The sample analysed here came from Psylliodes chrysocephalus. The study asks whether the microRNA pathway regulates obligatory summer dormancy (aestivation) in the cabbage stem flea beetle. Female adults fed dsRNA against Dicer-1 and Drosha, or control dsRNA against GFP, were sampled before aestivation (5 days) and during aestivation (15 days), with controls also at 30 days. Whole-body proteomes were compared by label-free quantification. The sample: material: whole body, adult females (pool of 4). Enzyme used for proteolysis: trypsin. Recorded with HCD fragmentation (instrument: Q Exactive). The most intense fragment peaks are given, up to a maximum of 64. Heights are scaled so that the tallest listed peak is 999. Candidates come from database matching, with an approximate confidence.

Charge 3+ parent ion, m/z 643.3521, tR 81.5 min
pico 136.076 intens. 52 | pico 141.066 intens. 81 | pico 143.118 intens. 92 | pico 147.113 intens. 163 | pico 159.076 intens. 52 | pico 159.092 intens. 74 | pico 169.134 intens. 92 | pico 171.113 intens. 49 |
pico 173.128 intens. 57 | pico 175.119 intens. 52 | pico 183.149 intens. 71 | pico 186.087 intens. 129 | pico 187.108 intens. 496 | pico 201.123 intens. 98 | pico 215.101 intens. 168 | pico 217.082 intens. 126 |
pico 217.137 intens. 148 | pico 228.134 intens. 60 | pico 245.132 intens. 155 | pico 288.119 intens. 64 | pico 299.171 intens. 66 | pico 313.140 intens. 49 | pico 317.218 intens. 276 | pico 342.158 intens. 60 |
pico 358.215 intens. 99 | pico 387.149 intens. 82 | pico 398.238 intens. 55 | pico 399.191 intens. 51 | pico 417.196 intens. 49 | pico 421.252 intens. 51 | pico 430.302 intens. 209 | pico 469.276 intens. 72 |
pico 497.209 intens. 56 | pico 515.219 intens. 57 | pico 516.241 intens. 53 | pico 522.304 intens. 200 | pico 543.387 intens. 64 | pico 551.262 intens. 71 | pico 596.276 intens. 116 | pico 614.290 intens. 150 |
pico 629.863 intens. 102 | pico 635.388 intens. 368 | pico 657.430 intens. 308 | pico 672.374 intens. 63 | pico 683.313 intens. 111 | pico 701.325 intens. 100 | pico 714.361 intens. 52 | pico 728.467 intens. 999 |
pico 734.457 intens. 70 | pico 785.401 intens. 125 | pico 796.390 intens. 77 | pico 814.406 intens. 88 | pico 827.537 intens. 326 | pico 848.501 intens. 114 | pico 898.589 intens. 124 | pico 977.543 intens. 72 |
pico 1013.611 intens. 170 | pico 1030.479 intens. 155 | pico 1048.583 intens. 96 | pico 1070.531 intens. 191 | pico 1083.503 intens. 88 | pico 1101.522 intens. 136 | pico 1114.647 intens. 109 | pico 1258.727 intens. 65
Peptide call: GGAGGSQVSLTDAVANILGIK
Chance of being right: 0.99
Chemical formula: C82H142N24O29
Precursor error: -1.5 ppm
Bond coverage: 13 of 20
Source protein: Fatty acid synthase (PSYICH_LOCUS15116, A0A9P0DBQ1)
Fragment annotation: {"147.113": "y1", "317.218": "y3", "430.302": "y4", "543.387": "y5", "657.430": "y6", "728.467": "y7", "827.537": "y8", "1114.647": "y11", "186.087": "b3", "515.219": "b7", "614.290": "b8", "701.325": "b9", "814.406": "b10", "1030.479": "b12", "1101.522": "b13", "497.209": "b7-H2O", "596.276": "b8-H2O", "683.313": "b9-H2O", "796.390": "b10-H2O", "1083.503": "b13-H2O", "143.118": "int(AV-CO)", "171.113": "int(AV)", "173.128": "int(SL-CO)", "187.108": "int(VS)", "201.123": "int(SL)", "217.082": "int(TD)", "228.134": "int(QV)", "288.119": "int(TDA)", "299.171": "int(ANI)", "398.238": "int(VANI)", "417.196": "int(SLTD)"}